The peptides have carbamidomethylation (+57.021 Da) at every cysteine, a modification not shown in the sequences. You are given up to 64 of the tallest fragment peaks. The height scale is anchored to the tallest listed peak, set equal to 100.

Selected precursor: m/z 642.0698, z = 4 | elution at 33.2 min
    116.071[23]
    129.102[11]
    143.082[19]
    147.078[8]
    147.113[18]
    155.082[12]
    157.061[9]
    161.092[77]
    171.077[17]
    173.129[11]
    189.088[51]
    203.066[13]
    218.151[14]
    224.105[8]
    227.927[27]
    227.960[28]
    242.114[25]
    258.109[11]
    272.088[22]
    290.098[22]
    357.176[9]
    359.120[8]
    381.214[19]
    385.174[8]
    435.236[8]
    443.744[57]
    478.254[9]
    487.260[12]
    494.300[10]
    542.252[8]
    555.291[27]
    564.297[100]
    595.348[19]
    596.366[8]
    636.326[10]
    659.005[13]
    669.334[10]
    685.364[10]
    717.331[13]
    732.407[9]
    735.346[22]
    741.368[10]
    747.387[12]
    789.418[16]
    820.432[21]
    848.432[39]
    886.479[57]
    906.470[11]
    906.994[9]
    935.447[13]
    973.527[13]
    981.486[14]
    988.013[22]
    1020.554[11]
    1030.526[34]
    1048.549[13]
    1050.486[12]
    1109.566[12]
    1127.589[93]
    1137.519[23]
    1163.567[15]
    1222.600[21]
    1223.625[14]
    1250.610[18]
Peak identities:
  147.11 y_1
  218.15 y_2
  381.21 y_3
  494.30 y_4
  595.35 y_5
  732.41 y_6
  789.42 y_7
  886.48 y_8
  443.74 y_8++
  487.26 y_9++
  1030.53 y_10
  1127.59 y_11
  564.30 y_11++
  906.47 y_18++
  988.01 y_19++
  659.01 y_19+++
  189.09 b_2
  129.10 y_1-H2O
  435.24 y_8-NH3++
  478.25 y_9-H2O++
  1109.57 y_11-H2O
  555.29 y_11-H2O++
  171.08 b_2-H2O
  258.11 b_3-H2O
  161.09 a_2
  155.08 int PG
  203.07 int SD
  224.11 int PGS-H2O
  242.11 int PGS
  272.09 int SSD-H2O
  290.10 int SSD
  669.33 int PGHTIY
Hits: {"TSSDSIYSRPGSSIPGSPGHTIYAK": 0.99}
Modifications: none | Molecular formula: C111H173N31O39 | Precursor error: -0.2 ppm | Intensity explained: 64% | Backbone bonds with an ion: 14 of 24

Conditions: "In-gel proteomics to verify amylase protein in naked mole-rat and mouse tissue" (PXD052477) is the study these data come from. The study covers Mus musculus and Heterocephalus glaber. Experimental condition: extract: in-gel tryptic digest. The sample was digested using trypsin. Measured on Orbitrap Exploris 480 (HCD).